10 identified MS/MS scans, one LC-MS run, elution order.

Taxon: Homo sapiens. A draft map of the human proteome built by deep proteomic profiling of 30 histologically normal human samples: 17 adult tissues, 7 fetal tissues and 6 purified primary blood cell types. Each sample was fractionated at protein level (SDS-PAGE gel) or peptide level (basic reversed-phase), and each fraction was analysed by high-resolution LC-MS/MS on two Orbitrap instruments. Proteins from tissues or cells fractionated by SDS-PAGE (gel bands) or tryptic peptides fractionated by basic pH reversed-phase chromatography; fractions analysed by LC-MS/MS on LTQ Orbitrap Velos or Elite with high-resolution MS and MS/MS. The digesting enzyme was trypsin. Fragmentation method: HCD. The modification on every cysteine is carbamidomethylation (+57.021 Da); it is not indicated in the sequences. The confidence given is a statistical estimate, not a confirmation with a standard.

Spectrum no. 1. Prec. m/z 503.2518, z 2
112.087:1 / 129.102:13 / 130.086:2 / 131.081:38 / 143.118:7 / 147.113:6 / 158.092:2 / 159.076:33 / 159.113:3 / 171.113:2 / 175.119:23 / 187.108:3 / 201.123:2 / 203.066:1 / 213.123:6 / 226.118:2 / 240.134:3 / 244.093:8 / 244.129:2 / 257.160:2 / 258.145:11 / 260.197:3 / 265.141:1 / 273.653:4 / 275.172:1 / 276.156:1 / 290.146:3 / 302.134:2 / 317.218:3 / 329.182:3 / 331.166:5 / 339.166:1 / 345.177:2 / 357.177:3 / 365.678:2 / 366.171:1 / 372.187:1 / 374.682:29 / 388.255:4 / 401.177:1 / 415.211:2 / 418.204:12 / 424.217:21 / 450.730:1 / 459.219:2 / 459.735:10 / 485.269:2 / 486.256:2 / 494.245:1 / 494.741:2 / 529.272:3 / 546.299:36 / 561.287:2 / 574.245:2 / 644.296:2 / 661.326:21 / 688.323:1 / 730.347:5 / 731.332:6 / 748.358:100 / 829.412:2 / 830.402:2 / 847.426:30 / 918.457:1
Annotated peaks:
| m/z | ion |
|---|---|
| 175.119 | y1 |
| 290.146 | y2 |
| 418.204 | y3 |
| 546.299 | y4 |
| 273.653 | y4++ |
| 661.326 | y5 |
| 331.166 | y5++ |
| 748.358 | y6 |
| 374.682 | y6++ |
| 847.426 | y7 |
| 424.217 | y7++ |
| 918.457 | y8 |
| 459.735 | y8++ |
| 159.076 | b2 |
| 258.145 | b3 |
| 345.177 | b4 |
| 158.092 | y1-NH3 |
| 401.177 | y3-NH3 |
| 529.272 | y4-NH3 |
| 265.141 | y4-NH3++ |
| 644.296 | y5-NH3 |
| 730.347 | y6-H2O |
| 731.332 | y6-NH3 |
| 365.678 | y6-H2O++ |
| 366.171 | y6-NH3++ |
| 829.412 | y7-H2O |
| 830.402 | y7-NH3 |
| 415.211 | y7-H2O++ |
| 450.730 | y8-H2O++ |
| 240.134 | b3-H2O |
| 131.081 | a2 |
| 494.245 | precursor-H2O++ |
| 494.741 | precursor-NH3++ |
| 143.118 | internal AV-CO |
| 159.113 | internal VS-CO |
| 171.113 | internal AV |
| 187.108 | internal VS |
| 203.066 | internal SD |
| 244.093 | internal QD |
| 244.129 | internal DK |
| 257.160 | internal KQ |
| 302.134 | internal VSD |
| 372.187 | internal DKQ |
| 459.219 | internal SDKQ |
| 112.087 | R-NH3 immonium |
Call: SAVSDKQDR
Certainty: 0.99

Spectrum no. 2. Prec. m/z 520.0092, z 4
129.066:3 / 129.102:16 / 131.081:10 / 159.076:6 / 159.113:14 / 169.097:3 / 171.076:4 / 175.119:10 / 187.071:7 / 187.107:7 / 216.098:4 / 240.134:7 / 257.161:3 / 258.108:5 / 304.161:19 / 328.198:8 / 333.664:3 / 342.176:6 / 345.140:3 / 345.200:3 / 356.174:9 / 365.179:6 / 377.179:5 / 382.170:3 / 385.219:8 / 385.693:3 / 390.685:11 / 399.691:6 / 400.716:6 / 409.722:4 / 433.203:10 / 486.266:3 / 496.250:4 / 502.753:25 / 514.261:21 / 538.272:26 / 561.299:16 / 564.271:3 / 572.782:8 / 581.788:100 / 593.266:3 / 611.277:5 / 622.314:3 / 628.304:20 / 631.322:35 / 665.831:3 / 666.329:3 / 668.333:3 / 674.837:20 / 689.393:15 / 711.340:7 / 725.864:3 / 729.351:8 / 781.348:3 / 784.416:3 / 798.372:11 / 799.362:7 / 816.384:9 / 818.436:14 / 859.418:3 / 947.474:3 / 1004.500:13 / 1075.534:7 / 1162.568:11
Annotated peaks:
| m/z | ion |
|---|---|
| 175.119 | y1 |
| 304.161 | y2 |
| 433.203 | y3 |
| 561.299 | y4 |
| 689.393 | y5 |
| 345.200 | y5++ |
| 818.436 | y6 |
| 409.722 | y6++ |
| 947.474 | y7 |
| 1004.500 | y8 |
| 502.753 | y8++ |
| 1075.534 | y9 |
| 538.272 | y9++ |
| 1162.568 | y10 |
| 581.788 | y10++ |
| 631.322 | y11++ |
| 674.837 | y12++ |
| 257.161 | b3 |
| 328.198 | b4 |
| 385.219 | b5 |
| 514.261 | b6 |
| 628.304 | b7 |
| 729.351 | b8 |
| 365.179 | b8++ |
| 816.384 | b9 |
| 400.716 | y6-H2O++ |
| 572.782 | y10-H2O++ |
| 622.314 | y11-H2O++ |
| 665.831 | y12-H2O++ |
| 666.329 | y12-NH3++ |
| 169.097 | b2-NH3 |
| 240.134 | b3-NH3 |
| 496.250 | b6-H2O |
| 611.277 | b7-NH3 |
| 711.340 | b8-H2O |
| 356.174 | b8-H2O++ |
| 798.372 | b9-H2O |
| 799.362 | b9-NH3 |
| 399.691 | b9-H2O++ |
| 486.266 | a6 |
| 129.066 | internal GA |
| 131.081 | internal SA-CO |
| 159.076 | internal SA |
| 159.113 | internal SV-CO |
| 187.071 | internal GE |
| 187.107 | internal SV |
| 216.098 | internal NT |
| 258.108 | internal AGE |
| 345.140 | internal ENT |
Call: KGAAGENTSVSAGEEKKEER
Certainty: 0.99

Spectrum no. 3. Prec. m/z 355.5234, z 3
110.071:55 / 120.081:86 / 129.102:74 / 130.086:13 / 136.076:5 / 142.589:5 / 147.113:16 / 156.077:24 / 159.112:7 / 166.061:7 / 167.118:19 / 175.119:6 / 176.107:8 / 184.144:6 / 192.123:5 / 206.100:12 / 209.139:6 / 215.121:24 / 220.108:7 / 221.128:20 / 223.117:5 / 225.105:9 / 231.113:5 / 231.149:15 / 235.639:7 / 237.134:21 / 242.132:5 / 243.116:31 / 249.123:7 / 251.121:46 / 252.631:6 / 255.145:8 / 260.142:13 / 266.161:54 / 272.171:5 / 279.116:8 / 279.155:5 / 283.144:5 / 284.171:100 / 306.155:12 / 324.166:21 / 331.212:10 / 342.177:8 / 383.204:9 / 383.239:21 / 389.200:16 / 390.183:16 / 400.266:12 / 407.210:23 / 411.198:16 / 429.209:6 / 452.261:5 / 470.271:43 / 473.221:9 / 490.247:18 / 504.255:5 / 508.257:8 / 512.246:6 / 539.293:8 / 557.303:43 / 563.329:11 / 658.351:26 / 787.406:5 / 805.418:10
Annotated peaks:
| m/z | ion |
|---|---|
| 147.113 | y1 |
| 284.171 | y2 |
| 142.589 | y2++ |
| 383.239 | y3 |
| 192.123 | y3++ |
| 470.271 | y4 |
| 235.639 | y4++ |
| 557.303 | y5 |
| 279.155 | y5++ |
| 658.351 | y6 |
| 805.418 | y7 |
| 260.142 | b2 |
| 407.210 | b3 |
| 508.257 | b4 |
| 129.102 | y1-H2O |
| 130.086 | y1-NH3 |
| 266.161 | y2-H2O |
| 452.261 | y4-H2O |
| 539.293 | y5-H2O |
| 787.406 | y7-H2O |
| 242.132 | b2-H2O |
| 243.116 | b2-NH3 |
| 389.200 | b3-H2O |
| 390.183 | b3-NH3 |
| 490.247 | b4-H2O |
| 209.139 | internal VH-CO |
| 221.128 | internal FT-CO |
| 231.113 | internal FT-H2O |
| 237.134 | internal VH |
| 249.123 | internal FT |
| 251.121 | internal MF-CO |
| 279.116 | internal MF |
| 306.155 | internal SVH-H2O |
| 324.166 | internal SVH |
| 411.198 | internal SSVH |
| 110.071 | H immonium |
| 120.081 | F immonium |
Call: KMFTSSVHK
Certainty: 0.99

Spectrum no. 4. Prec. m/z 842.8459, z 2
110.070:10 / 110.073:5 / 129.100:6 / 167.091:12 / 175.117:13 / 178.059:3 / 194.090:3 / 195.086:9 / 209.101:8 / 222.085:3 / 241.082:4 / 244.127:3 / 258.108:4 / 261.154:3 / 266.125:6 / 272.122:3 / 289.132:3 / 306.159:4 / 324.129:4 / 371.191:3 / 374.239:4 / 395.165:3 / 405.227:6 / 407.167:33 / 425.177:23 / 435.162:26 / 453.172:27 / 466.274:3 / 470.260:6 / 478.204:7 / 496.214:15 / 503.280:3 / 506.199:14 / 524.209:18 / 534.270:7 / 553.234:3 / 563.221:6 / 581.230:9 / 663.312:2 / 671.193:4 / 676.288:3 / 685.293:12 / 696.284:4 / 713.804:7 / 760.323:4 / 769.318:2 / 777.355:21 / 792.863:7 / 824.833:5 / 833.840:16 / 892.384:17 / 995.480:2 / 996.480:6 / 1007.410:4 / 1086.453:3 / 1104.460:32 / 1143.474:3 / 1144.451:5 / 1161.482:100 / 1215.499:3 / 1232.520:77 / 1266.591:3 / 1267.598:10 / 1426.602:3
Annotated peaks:
| m/z | ion |
|---|---|
| 175.117 | y1 |
| 306.159 | y2 |
| 405.227 | y3 |
| 534.270 | y4 |
| 663.312 | y5 |
| 777.355 | y6 |
| 892.384 | y7 |
| 1007.410 | y8 |
| 1104.460 | y9 |
| 1161.482 | y10 |
| 1232.520 | y11 |
| 685.293 | y12++ |
| 1426.602 | y13 |
| 713.804 | y13++ |
| 453.172 | b4 |
| 524.209 | b5 |
| 581.230 | b6 |
| 289.132 | y2-NH3 |
| 760.323 | y6-NH3 |
| 1086.453 | y9-H2O |
| 1143.474 | y10-H2O |
| 1144.451 | y10-NH3 |
| 1215.499 | y11-NH3 |
| 676.288 | y12-H2O++ |
| 769.318 | y14-H2O++ |
| 241.082 | b2-H2O |
| 435.162 | b4-H2O |
| 506.199 | b5-H2O |
| 563.221 | b6-H2O |
| 425.177 | a4 |
| 496.214 | a5 |
| 553.234 | a6 |
| 833.840 | precursor-H2O++ |
| 167.091 | internal GH-CO |
| 195.086 | internal GH |
| 209.101 | internal HA |
| 266.125 | internal GHA |
| 324.129 | internal EGH |
| 395.165 | internal EGHA |
| 110.070 | H immonium |
Call: EEGHAGPDDNEEVMR
Certainty: 0.99

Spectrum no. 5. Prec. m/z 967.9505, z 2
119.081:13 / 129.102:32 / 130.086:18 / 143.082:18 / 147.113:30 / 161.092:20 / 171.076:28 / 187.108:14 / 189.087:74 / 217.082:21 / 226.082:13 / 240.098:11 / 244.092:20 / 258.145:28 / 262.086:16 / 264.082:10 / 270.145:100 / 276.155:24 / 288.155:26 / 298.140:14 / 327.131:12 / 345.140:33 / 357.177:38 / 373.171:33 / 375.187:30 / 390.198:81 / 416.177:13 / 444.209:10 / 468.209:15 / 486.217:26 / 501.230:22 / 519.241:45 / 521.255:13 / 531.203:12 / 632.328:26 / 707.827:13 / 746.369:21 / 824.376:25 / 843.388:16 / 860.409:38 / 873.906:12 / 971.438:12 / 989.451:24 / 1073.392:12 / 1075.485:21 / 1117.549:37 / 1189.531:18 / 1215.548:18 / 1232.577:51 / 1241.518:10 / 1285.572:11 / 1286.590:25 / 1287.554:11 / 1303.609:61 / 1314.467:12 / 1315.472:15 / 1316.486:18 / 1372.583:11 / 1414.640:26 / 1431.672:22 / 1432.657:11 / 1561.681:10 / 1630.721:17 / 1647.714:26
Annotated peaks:
| m/z | ion |
|---|---|
| 147.113 | y1 |
| 276.155 | y2 |
| 390.198 | y3 |
| 519.241 | y4 |
| 632.328 | y5 |
| 746.369 | y6 |
| 860.409 | y7 |
| 989.451 | y8 |
| 1117.549 | y9 |
| 1232.577 | y10 |
| 1303.609 | y11 |
| 1431.672 | y12 |
| 824.376 | y14++ |
| 873.906 | y15++ |
| 189.087 | b2 |
| 288.155 | b3 |
| 375.187 | b4 |
| 1075.485 | b10 |
| 1189.531 | b11 |
| 129.102 | y1-H2O |
| 130.086 | y1-NH3 |
| 258.145 | y2-H2O |
| 373.171 | y3-NH3 |
| 501.230 | y4-H2O |
| 843.388 | y7-NH3 |
| 971.438 | y8-H2O |
| 1215.548 | y10-NH3 |
| 1286.590 | y11-NH3 |
| 1414.640 | y12-NH3 |
| 707.827 | y12-NH3++ |
| 1630.721 | y14-NH3 |
| 171.076 | b2-H2O |
| 270.145 | b3-H2O |
| 357.177 | b4-H2O |
| 486.217 | b5-H2O |
| 1285.572 | b12-H2O |
| 161.092 | a2 |
| 187.108 | internal VS |
| 217.082 | internal SE |
| 226.082 | internal EN-H2O |
| 244.092 | internal EN |
| 327.131 | internal SEQ-H2O |
| 345.140 | internal SEQ |
| 416.177 | internal SEQA |
| 444.209 | internal VSEQ |
Call: STVSEQADKENNLENEK
Certainty: 0.99

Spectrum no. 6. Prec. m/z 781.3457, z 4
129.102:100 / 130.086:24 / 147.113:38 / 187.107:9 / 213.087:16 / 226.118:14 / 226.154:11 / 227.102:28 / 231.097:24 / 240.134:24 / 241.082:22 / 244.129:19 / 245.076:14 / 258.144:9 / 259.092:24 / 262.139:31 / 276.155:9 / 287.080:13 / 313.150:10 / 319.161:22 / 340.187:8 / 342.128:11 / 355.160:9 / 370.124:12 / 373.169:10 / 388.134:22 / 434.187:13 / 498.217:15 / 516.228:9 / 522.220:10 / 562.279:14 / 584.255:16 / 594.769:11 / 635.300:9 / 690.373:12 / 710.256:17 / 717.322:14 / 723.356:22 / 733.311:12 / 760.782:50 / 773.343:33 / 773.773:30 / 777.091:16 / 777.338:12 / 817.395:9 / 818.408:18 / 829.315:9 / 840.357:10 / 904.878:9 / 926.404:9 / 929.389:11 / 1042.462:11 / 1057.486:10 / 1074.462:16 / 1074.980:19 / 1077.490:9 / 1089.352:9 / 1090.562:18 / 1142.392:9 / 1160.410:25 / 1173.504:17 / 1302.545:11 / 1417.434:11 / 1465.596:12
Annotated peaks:
| m/z | ion |
|---|---|
| 147.113 | y1 |
| 262.139 | y2 |
| 319.161 | y3 |
| 434.187 | y4 |
| 562.279 | y5 |
| 690.373 | y6 |
| 1077.490 | y9 |
| 1465.596 | y13 |
| 733.311 | y13++ |
| 840.357 | y15++ |
| 904.878 | y16++ |
| 1074.462 | y19++ |
| 259.092 | b2 |
| 516.228 | b4 |
| 129.102 | y1-H2O |
| 130.086 | y1-NH3 |
| 244.129 | y2-H2O |
| 594.769 | y10-H2O++ |
| 241.082 | b2-H2O |
| 498.217 | b4-H2O |
| 829.315 | b7-H2O |
| 231.097 | a2 |
| 777.091 | precursor-NH3++++ |
| 340.187 | internal PEI |
| 355.160 | internal EDK-H2O |
| 370.124 | internal EEE-H2O |
| 373.169 | internal EDK |
| 388.134 | internal EEE |
| 584.255 | internal PEIED |
| 777.338 | precursor-NH3++++ M+1 |
Call: EEKESEDKPEIEDVGSDEEEEKKDGDK
Certainty: 0.98

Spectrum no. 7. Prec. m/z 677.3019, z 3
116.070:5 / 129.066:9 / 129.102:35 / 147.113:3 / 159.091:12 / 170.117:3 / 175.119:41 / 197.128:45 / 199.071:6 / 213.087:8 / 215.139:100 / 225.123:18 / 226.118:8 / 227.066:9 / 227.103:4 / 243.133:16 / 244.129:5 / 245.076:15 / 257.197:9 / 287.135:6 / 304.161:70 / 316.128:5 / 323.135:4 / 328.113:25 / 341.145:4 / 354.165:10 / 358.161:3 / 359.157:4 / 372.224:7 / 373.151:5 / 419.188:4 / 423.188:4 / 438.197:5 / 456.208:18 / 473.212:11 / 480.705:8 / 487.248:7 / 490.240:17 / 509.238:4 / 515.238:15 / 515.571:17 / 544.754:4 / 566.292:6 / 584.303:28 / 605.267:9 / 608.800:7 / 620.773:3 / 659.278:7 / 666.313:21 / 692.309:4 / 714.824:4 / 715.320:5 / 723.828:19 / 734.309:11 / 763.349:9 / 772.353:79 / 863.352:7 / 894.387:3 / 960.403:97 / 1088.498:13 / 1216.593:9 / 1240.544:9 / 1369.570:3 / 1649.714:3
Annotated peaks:
| m/z | ion |
|---|---|
| 175.119 | y1 |
| 304.161 | y2 |
| 419.188 | y3 |
| 605.267 | y4 |
| 734.309 | y5 |
| 863.352 | y6 |
| 960.403 | y7 |
| 480.705 | y7++ |
| 1088.498 | y8 |
| 544.754 | y8++ |
| 1216.593 | y9 |
| 608.800 | y9++ |
| 666.313 | y10++ |
| 723.828 | y11++ |
| 772.353 | y12++ |
| 894.387 | y14++ |
| 243.133 | b2 |
| 287.135 | y2-NH3 |
| 714.824 | y11-H2O++ |
| 715.320 | y11-NH3++ |
| 763.349 | y12-H2O++ |
| 225.123 | b2-H2O |
| 354.165 | b3-H2O |
| 215.139 | a2 |
| 213.087 | internal DP |
| 227.066 | internal ED-H2O |
| 227.103 | internal PE |
| 244.129 | internal DK |
| 245.076 | internal ED |
| 257.197 | internal KK |
| 316.128 | internal EW |
| 328.113 | internal DPN(deam) |
| 358.161 | internal IED |
| 359.157 | internal N(deam)DK |
| 372.224 | internal DKK |
| 456.208 | internal PN(deam)DK |
| 487.248 | internal N(deam)DKK |
| 584.303 | internal PN(deam)DKK |
| 159.091 | W immonium |
Call: EIEDPN(deam)DKKPEEWDER
Certainty: 0.99

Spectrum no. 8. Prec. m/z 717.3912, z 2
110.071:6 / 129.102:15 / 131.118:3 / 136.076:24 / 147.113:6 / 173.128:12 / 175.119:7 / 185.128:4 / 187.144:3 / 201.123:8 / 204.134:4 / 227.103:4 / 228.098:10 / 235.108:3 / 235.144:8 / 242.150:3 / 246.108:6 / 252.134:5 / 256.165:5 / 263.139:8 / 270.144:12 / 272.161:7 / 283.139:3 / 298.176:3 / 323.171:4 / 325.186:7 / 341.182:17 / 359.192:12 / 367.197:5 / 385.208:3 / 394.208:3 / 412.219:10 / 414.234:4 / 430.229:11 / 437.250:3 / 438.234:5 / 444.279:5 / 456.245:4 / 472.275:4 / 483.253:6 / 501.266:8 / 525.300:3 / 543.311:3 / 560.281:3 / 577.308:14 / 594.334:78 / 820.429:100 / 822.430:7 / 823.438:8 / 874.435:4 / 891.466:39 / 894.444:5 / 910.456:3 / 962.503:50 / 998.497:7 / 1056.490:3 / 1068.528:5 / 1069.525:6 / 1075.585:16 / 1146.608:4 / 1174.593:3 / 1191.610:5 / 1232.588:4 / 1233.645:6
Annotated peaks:
| m/z | ion |
|---|---|
| 175.119 | y1 |
| 594.334 | y6 |
| 820.429 | y8 |
| 891.466 | y9 |
| 962.503 | y10 |
| 1075.585 | y11 |
| 1233.645 | y13 |
| 201.123 | b2 |
| 359.192 | b4 |
| 472.275 | b5 |
| 543.311 | b6 |
| 577.308 | y6-NH3 |
| 874.435 | y9-NH3 |
| 270.144 | b3-H2O |
| 341.182 | b4-H2O |
| 525.300 | b6-H2O |
| 822.430 | b9-H2O |
| 173.128 | a2 |
| 444.279 | a5 |
| 185.128 | internal AL |
| 227.103 | internal PE |
| 228.098 | internal SSA-H2O |
| 246.108 | internal SSA |
| 252.134 | internal PPG |
| 256.165 | internal ALA |
| 272.161 | internal SAL |
| 323.171 | internal PGPA |
Call: LSSALAAPEPPGPAR
Certainty: 0.99

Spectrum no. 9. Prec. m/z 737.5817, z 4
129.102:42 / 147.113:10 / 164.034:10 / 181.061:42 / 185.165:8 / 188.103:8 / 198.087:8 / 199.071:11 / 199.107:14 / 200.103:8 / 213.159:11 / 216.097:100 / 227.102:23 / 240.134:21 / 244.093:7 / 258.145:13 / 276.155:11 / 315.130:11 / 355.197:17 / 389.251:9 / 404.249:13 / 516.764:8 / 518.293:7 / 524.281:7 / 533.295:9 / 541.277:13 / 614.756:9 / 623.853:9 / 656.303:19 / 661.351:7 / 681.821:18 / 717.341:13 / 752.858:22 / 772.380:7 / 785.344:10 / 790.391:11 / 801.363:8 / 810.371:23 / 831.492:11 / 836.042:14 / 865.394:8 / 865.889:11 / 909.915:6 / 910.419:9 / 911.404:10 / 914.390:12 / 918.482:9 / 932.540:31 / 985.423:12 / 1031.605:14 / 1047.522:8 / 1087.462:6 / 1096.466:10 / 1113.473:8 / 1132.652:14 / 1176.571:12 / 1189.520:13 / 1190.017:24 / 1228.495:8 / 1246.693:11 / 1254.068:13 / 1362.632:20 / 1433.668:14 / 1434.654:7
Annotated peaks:
| m/z | ion |
|---|---|
| 147.113 | y1 |
| 276.155 | y2 |
| 404.249 | y3 |
| 533.295 | y4 |
| 661.351 | y5 |
| 790.391 | y6 |
| 918.482 | y7 |
| 1047.522 | y8 |
| 1176.571 | y9 |
| 1362.632 | y11 |
| 681.821 | y11++ |
| 1433.668 | y12 |
| 717.341 | y12++ |
| 752.858 | y13++ |
| 810.371 | y14++ |
| 909.915 | y16++ |
| 1096.466 | y19++ |
| 1189.520 | y20++ |
| 836.042 | y21+++ |
| 911.404 | y23+++ |
| 216.097 | b2 |
| 129.102 | y1-H2O |
| 258.145 | y2-H2O |
| 772.380 | y6-H2O |
| 801.363 | y14-H2O++ |
| 865.394 | y15-H2O++ |
| 865.889 | y15-NH3++ |
| 1087.462 | y19-H2O++ |
| 198.087 | b2-H2O |
| 199.071 | b2-NH3 |
| 188.103 | a2 |
| 199.107 | internal PE-CO |
| 200.103 | internal AQ |
| 227.102 | internal PE |
| 244.093 | internal QD |
| 315.130 | internal AQD |
| 355.197 | internal PEK |
| 541.277 | internal PEKW |
| 656.303 | internal PEKWD |
| 785.344 | internal PEKWDE |
| 910.419 | y16++ M+1 |
| 1190.017 | y20++ M+1 |
Call: SQPEKWDEEAQDAAGEEEKEQEKEK
Certainty: 0.99

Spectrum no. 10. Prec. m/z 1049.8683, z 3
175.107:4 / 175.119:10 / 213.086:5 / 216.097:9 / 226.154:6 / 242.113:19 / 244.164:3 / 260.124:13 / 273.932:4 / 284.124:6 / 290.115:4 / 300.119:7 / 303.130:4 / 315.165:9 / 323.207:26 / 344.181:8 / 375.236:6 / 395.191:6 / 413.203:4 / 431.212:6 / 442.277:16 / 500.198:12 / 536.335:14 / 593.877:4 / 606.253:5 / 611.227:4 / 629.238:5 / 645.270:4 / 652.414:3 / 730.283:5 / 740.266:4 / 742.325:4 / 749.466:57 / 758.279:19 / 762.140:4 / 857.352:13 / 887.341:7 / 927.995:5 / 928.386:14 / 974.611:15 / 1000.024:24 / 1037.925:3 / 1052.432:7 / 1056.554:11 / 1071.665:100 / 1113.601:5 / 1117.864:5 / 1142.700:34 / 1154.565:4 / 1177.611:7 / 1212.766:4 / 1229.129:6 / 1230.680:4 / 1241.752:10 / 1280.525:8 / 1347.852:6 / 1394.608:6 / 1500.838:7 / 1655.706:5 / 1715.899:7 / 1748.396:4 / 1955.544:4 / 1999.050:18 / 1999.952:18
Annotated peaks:
| m/z | ion |
|---|---|
| 175.119 | y1 |
| 442.277 | y4 |
| 652.414 | y6 |
| 749.466 | y7 |
| 375.236 | y7++ |
| 974.611 | y9 |
| 1071.665 | y10 |
| 536.335 | y10++ |
| 1142.700 | y11 |
| 1241.752 | y12 |
| 1999.050 | y19 |
| 1000.024 | y19++ |
| 1056.554 | y20++ |
| 260.124 | b3 |
| 606.253 | b6 |
| 242.113 | b3-H2O |
| 175.107 | a2 |
| 213.086 | internal PD |
| 216.097 | internal SQ |
| 226.154 | internal PK |
| 284.124 | internal PDA |
| 290.115 | internal TGM |
| 303.130 | internal SQS |
| 323.207 | internal PPK |
| 344.181 | internal TEL |
| 431.212 | internal STEL |
| 500.198 | internal PDATD |
| 629.238 | internal PDATDE |
Call: TTGMSQSTELLPDATDEEVAPPKPPLPGIR
Certainty: 0.90